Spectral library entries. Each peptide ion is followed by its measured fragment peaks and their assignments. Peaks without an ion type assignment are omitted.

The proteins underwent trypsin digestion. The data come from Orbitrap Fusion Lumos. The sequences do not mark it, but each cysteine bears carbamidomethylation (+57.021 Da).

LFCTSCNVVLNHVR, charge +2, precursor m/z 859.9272
(110.07,4) (imm. H)
(120.08,43) (imm. F)
(133.04,46) (imm. C(cam))
(175.12,30) (y1+)
(233.16,61) (a2+)
(234.09,10) (int(CT-CO))
(244.08,6) (int(CT-H2O))
(261.16,39) (b2+)
(262.09,12) (int(CT))
(274.19,17) (y2+)
(308.10,12) (int(FC))
(331.11,12) (int(CTS-H2O))
(349.12,9) (int(CTS))
(394.22,6) (y3-NH3+)
(411.25,30) (y3+)
(421.19,15) (b3+)
(508.26,11) (y4-NH3+)
(525.29,50) (y4+)
(638.37,67) (y5+)
(720.41,9) (y6-NH3+)
(729.85,7) (y12++)
(737.44,96) (y6+)
(836.51,32) (y7+)
(950.55,61) (y8+)
(1110.58,62) (y9+)
(1197.61,100) (y10+)
(1281.64,8) (y11-NH3+)
(1298.67,55) (y11+)
(1458.70,48) (y12+)
Estimated probability: 99%

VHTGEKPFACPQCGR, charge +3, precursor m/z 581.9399
(110.07,45) (imm. H)
(209.14,16) (a2+)
(237.13,87) (b2+)
(239.11,12) (int(HT))
(288.12,9) (int(TGE))
(309.14,13) (y5++)
(555.75,11) (b10-NH3++)
(617.28,100) (y5+)
(777.32,44) (y6+)
(848.35,39) (y7+)
(995.42,12) (y8+)
(1092.48,85) (y9+)
(1507.67,64) (y13+)
(1626.72,44) (y14-H2O+)
Estimated probability: 99%

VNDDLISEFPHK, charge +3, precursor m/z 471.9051
(102.05,3) (imm. E)
(110.07,6) (imm. H)
(120.08,13) (imm. F)
(129.10,9) (y1-H2O+)
(130.09,4) (y1-NH3+)
(147.11,8) (y1+)
(197.09,4) (b2-NH3+)
(201.12,8) (int(IS))
(207.12,6) (int(PH-CO))
(214.12,9) (b2+)
(217.08,6) (int(SE))
(229.12,5) (int(DL))
(230.08,27) (int(ND))
(235.12,25) (int(PH))
(266.16,8) (y2-H2O+)
(284.17,20) (y2+)
(329.14,6) (b3+)
(344.14,13) (int(DDL))
(345.10,44) (int(NDD))
(363.21,10) (y3-H2O+)
(372.69,4) (y6++)
(381.22,66) (y3+)
(427.14,8) (b4-NH3+)
(444.17,11) (b4+)
(458.19,22) (int(NDDL))
(510.28,3) (y4-H2O+)
(528.29,20) (y4+)
(557.25,6) (b5+)
(639.33,3) (y5-H2O+)
(657.33,10) (y5+)
(726.35,7) (y6-H2O+)
(744.37,100) (y6+)
(839.43,5) (y7-H2O+)
(857.45,36) (y7+)
(970.53,4) (y8+)
(971.53,4) (y8+ 13C)
(1085.56,5) (y9+)
Estimated probability: 99%